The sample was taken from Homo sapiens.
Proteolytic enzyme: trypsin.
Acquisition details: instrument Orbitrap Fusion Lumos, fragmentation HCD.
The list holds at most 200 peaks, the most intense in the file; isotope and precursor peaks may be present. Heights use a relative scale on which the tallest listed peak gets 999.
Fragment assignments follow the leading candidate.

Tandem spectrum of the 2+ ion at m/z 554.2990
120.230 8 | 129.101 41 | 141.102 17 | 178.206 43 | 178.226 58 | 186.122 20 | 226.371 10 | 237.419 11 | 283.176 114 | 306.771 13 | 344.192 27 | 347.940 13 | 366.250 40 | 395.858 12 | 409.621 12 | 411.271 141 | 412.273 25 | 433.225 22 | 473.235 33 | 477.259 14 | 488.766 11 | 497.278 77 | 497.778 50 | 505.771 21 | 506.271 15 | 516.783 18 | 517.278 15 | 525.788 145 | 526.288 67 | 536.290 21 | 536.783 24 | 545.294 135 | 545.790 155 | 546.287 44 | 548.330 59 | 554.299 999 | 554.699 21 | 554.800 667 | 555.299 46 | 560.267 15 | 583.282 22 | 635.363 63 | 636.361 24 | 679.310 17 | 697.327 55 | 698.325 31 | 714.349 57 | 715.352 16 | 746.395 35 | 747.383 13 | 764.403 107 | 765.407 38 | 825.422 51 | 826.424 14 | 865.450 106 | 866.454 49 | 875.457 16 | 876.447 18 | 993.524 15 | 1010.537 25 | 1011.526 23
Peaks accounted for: 473.235 is y3, 560.267 is y4, 697.327 is y5, 825.422 is y6, 283.176 is b3, 411.271 is b4, 548.330 is b5, 635.363 is b6, 679.310 is y5-H2O, 545.294 is precursor-H2O^2+, 545.790 is precursor-NH3^2+, 554.299 is precursor^2+, 186.122 is GK internal, 412.273 is b4 isotope, 546.287 is precursor-NH3^2+ isotope, 554.800 is precursor^2+ isotope, 555.299 is precursor^2+ 2nd isotope, 636.361 is b6 isotope, 698.325 is y5 isotope, 826.424 is y6 isotope
What it could be:
#1 KPGKHSDK(+114.04)P (confidence 0.55)
#2 PKGKHSDK(+114.04)P (confidence 0.15)
#3 K(+114.04)PGKHSDKP (confidence 0.10)
Observed mass: 1106.583 Da